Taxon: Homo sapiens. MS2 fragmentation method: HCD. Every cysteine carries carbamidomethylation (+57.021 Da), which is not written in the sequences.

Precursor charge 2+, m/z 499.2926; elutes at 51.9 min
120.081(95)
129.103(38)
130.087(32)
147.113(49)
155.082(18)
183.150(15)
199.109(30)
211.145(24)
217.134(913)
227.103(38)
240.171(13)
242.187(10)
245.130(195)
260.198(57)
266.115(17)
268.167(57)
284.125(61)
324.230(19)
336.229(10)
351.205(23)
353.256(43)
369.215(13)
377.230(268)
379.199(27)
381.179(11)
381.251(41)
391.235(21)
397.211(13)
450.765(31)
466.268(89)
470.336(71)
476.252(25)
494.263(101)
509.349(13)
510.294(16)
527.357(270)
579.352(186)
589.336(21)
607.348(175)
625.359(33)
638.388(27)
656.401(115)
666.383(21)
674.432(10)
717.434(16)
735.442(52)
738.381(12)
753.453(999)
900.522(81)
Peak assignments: 147.11 y1; 260.20 y2; 470.34 y4; 527.36 y5; 656.40 y6; 753.45 y7; 377.23 y7 2+; 900.52 y8; 450.77 y8 2+; 245.13 b2; 738.38 b7; 129.10 y1-H2O; 130.09 y1-NH3; 242.19 y2-H2O; 638.39 y6-H2O; 735.44 y7-H2O; 217.13 a2; 155.08 internal GP; 183.15 internal PL-CO; 199.11 internal PE-CO; 211.15 internal PL; 227.10 internal PE; 266.12 internal PEG-H2O; 268.17 internal GPL; 284.13 internal PEG; 324.23 internal PLL; 381.18 internal PEGP; 381.25 internal GPLL; 397.21 internal EGPL; 494.26 internal PEGPL; 607.35 internal PEGPLL; 120.08 Imm-F
Putative peptide: PFPEGPLLK
Reliability: very strong
PTMs: none
Chemical formula: C49H76N10O12
Mass error: +6.2 ppm
Explained intensity: 87%
Backbone bonds with an ion: 7 of 8
Protein: ATPase family gene 2 protein homolog B (AFG2B, Q9BVQ7)
Neutral mass: 996.571 Da